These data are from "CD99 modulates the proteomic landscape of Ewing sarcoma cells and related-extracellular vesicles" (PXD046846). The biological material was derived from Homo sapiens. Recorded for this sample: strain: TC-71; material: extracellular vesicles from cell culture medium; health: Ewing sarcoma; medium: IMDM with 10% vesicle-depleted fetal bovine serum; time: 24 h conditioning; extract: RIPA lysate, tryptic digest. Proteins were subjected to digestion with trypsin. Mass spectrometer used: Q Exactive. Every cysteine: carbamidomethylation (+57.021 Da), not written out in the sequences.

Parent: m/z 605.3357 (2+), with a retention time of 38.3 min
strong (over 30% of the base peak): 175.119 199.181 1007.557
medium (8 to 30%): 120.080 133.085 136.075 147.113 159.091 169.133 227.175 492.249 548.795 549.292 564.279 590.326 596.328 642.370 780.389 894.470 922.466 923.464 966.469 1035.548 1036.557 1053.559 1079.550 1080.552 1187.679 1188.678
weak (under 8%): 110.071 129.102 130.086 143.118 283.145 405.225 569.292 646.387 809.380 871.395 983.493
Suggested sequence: ILWESASLLR, carrying a sodium ion in place of a proton (+21.982 Da) at an undetermined site (prob. 90%)
Neutral mass: 1208.657 Da
Fragment annotation:
175.119,y1
646.387,y6
983.493,y8
492.249,y8^2
548.795,y9^2
227.175,b2
564.279,b4
809.380,b7
922.466,b8
1035.548,b9
780.389,y7-NH3
966.469,y8-NH3
1079.550,y9-NH3
199.181,a2
894.470,a8
1007.557,a9
596.328,p-H2O^2
159.091,immonium W
549.292,y9^2 13C
1080.552,y9-NH3 13C